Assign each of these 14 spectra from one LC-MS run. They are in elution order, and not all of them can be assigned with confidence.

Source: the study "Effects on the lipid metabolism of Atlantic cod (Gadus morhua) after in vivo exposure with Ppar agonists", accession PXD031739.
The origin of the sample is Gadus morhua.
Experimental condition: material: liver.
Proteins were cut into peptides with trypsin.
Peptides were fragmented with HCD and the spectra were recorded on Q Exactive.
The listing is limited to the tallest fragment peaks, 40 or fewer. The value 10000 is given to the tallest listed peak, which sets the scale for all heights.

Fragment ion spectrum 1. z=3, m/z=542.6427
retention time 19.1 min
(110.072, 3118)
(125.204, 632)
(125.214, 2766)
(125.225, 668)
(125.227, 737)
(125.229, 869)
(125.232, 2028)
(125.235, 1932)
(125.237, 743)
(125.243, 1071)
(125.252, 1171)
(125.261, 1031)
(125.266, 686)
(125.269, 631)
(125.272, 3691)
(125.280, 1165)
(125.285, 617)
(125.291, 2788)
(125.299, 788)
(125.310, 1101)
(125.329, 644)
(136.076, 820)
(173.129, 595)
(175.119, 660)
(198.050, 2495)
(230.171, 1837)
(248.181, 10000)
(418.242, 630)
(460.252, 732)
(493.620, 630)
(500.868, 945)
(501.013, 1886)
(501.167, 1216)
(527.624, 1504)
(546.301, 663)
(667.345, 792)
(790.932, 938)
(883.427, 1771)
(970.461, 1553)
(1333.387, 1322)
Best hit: no confident match

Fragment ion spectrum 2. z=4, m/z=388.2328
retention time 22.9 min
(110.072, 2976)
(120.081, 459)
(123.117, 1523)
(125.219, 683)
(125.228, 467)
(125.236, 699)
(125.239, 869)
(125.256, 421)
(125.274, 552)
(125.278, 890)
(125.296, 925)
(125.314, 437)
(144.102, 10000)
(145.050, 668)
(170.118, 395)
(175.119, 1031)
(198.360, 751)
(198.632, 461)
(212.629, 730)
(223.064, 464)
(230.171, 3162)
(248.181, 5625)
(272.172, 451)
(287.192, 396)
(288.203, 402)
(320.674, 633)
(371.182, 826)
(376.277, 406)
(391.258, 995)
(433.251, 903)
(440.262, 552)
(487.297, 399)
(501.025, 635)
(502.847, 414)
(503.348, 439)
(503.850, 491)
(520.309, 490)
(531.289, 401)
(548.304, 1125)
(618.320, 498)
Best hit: unassigned

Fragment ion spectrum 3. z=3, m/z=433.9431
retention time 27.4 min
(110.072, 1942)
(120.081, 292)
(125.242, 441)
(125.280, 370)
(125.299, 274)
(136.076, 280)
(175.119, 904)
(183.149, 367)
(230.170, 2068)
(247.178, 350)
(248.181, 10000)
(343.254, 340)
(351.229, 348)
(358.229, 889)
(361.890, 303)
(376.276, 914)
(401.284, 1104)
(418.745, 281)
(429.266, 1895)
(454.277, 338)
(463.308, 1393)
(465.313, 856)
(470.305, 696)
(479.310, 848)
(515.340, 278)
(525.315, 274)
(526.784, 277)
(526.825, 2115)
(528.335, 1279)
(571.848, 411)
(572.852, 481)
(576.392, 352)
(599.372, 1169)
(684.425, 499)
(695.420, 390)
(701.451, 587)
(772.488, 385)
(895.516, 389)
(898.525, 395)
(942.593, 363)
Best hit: no peptide assigned

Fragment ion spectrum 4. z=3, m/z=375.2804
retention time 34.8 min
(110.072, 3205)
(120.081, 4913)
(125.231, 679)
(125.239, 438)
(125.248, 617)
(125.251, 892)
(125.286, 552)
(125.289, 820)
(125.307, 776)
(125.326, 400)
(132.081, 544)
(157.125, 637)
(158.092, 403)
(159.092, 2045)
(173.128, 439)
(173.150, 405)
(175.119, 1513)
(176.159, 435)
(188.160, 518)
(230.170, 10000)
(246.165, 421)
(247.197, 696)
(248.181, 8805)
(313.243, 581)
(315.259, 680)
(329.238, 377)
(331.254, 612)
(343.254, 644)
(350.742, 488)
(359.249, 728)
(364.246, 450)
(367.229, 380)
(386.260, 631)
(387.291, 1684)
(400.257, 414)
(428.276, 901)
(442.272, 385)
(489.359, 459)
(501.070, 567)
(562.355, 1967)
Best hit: unidentified

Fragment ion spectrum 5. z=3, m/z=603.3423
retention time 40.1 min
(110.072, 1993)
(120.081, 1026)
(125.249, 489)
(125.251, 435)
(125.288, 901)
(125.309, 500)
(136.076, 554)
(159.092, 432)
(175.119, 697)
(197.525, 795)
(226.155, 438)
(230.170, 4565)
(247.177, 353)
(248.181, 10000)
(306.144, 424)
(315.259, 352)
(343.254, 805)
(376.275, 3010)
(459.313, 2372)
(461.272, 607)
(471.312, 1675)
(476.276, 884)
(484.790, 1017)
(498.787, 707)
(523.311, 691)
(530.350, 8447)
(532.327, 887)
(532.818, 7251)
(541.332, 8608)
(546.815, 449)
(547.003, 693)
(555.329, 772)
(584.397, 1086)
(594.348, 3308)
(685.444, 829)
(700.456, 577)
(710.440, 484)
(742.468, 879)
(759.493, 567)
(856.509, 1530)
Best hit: not identified

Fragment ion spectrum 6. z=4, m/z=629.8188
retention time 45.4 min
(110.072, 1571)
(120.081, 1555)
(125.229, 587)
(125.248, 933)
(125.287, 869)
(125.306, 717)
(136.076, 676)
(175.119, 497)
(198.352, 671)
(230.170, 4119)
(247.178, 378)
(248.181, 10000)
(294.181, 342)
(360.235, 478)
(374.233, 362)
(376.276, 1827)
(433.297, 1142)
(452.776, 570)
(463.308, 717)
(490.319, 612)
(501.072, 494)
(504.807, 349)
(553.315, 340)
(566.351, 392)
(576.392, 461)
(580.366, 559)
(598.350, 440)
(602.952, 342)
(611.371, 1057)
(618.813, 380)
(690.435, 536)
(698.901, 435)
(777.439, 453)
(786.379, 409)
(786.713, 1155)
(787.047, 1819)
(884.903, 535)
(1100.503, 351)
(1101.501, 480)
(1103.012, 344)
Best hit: unassigned

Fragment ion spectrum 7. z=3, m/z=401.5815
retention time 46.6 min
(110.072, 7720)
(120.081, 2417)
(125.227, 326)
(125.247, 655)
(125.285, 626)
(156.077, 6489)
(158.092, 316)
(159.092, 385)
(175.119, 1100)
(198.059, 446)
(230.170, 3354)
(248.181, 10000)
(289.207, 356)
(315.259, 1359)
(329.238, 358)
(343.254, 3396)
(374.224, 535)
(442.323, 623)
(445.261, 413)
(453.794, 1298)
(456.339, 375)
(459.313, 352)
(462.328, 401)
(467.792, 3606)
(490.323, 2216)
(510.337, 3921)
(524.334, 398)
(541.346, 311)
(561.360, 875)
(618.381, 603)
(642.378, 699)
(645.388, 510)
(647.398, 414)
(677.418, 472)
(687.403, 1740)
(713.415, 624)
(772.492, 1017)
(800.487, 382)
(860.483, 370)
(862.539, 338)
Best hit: [TMT6plex]-IFAAWPLR (35%)
Peak labels: y1 175.12; y5 642.38; y6 713.42; y7 860.48; b1 343.25; b2 490.32; b3 561.36; y1-NH3 158.09; a1 315.26; a2 462.33; imm F 120.08; imm W 159.09; cleaved tag 230.17

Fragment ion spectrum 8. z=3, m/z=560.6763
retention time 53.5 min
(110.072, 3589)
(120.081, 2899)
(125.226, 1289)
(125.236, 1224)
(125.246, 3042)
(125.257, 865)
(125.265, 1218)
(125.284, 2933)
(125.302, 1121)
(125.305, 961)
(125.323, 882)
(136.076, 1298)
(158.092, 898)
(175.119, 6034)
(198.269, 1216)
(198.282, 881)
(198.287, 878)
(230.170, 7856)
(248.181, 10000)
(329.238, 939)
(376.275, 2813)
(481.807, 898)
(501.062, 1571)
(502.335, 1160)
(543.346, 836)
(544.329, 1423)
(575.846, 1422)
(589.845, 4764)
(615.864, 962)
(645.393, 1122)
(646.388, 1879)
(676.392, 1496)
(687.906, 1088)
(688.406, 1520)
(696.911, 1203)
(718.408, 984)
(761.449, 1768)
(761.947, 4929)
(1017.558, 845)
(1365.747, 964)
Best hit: [TMT6plex]-VK[TMT6plex]FESELTIR (80%)
Peak labels: y1 175.12; y4 502.34; y6 718.41; y9++ 676.39; b1 329.24; b4++ 481.81; b6++ 589.85; b7++ 646.39; b8++ 696.91; y1-NH3 158.09; b8-H2O++ 687.91; imm F 120.08; cleaved tag 230.17; b8-H2O++ isotope 688.41

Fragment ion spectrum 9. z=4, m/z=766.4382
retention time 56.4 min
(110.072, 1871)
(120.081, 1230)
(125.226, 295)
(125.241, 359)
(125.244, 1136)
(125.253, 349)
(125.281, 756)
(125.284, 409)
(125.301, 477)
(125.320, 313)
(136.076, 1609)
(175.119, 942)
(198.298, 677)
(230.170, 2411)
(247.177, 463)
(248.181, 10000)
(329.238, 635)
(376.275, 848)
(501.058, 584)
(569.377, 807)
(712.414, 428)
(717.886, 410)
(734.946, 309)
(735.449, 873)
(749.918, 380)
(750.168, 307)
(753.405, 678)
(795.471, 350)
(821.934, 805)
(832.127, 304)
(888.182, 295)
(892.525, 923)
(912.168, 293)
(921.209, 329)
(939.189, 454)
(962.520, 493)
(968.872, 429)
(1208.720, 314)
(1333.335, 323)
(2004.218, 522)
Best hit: no confident match

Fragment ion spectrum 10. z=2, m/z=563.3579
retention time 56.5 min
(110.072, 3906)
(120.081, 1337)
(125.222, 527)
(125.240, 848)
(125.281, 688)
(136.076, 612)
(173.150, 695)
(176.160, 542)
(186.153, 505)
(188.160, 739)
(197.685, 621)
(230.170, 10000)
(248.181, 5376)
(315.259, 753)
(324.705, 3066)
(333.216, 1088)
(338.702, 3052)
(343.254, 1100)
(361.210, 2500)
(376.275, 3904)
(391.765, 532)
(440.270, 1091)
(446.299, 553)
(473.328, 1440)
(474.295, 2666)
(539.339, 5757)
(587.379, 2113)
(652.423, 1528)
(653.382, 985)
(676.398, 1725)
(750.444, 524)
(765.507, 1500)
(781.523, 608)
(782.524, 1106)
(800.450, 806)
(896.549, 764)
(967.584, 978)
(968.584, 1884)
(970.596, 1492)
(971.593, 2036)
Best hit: unidentified

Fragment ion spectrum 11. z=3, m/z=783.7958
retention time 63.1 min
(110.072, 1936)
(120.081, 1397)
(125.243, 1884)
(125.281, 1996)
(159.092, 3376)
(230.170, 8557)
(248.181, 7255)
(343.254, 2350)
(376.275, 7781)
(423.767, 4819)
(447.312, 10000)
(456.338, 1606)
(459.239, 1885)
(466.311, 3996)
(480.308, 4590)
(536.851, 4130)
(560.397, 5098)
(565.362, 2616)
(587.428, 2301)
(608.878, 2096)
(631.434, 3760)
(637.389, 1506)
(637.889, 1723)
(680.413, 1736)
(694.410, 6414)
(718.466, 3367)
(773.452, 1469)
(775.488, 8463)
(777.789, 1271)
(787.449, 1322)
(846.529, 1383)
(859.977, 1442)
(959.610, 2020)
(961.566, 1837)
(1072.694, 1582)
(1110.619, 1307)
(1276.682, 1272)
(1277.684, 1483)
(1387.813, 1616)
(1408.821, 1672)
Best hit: none found

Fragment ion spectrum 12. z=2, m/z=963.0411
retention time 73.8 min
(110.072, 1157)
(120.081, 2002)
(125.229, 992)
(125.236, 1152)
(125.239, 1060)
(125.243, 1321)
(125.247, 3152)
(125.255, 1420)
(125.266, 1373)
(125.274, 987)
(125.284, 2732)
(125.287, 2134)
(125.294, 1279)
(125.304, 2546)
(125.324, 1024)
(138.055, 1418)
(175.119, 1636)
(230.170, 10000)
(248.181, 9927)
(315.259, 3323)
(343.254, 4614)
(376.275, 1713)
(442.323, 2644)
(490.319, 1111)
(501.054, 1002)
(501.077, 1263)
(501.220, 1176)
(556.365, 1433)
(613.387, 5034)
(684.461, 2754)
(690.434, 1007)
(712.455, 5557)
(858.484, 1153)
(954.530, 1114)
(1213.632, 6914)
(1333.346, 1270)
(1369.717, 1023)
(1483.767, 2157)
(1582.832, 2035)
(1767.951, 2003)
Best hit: [TMT6plex]-IVNGVPGNSPWTVSLR (90%)
Intensity explained: 53%; Order not fixed by the main ion series: P6-S9, P10-L15
Peak labels: y1 175.12; y7 858.48; y11 1213.63; y13 1369.72; y14 1483.77; y15 1582.83; b1 343.25; b2 442.32; b3 556.37; b4 613.39; b5 712.46; a1 315.26; a5 684.46; parent-NH3++ 954.53; cleaved tag 230.17

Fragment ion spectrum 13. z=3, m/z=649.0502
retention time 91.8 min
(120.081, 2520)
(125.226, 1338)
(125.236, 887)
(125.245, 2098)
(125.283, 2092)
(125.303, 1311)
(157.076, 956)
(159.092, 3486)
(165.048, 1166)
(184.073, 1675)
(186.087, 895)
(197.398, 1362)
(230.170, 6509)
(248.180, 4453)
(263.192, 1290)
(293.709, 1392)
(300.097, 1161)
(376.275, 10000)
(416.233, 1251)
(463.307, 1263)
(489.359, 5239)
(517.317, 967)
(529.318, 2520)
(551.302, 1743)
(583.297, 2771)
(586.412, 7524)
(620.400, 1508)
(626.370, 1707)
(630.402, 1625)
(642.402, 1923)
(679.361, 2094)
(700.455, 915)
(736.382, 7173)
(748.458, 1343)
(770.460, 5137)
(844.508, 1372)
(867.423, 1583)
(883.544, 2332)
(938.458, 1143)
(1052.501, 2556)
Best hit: [TMT6plex]-ADLLQLWQQMIK[TMT6plex] (99%)
Intensity explained: 41%; Protein's organism: Gadus morhua; Order not fixed by the main ion series: A1-D2, W7-Q8
Peak labels: y1 376.28; y2 489.36; y3 620.40; y4 748.46; b2 416.23; b3 529.32; b4 642.40; b5 770.46; b6 883.54; imm W 159.09; cleaved tag 230.17
Probably mixed in: [TMT6plex]-SSFQGMANLIVMELGSNPLK[TMT6plex] (4+), giving b3 551.30; y3 586.41; b4 679.36; y4 700.46; b5 736.38; y6 844.51; b6 867.42; b7 938.46; b8 1052.50

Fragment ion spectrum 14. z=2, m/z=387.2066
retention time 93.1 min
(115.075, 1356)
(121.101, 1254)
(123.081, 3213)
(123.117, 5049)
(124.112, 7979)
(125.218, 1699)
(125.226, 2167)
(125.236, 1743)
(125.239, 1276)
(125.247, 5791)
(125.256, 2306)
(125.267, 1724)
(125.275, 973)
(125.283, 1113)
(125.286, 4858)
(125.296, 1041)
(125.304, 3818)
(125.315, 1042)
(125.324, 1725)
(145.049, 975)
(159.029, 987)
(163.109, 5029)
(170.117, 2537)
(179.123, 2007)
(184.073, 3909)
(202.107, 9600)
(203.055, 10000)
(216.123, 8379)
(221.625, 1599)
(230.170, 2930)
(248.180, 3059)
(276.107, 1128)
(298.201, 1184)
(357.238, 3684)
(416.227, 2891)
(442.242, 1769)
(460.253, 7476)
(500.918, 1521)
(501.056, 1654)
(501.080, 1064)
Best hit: no peptide assigned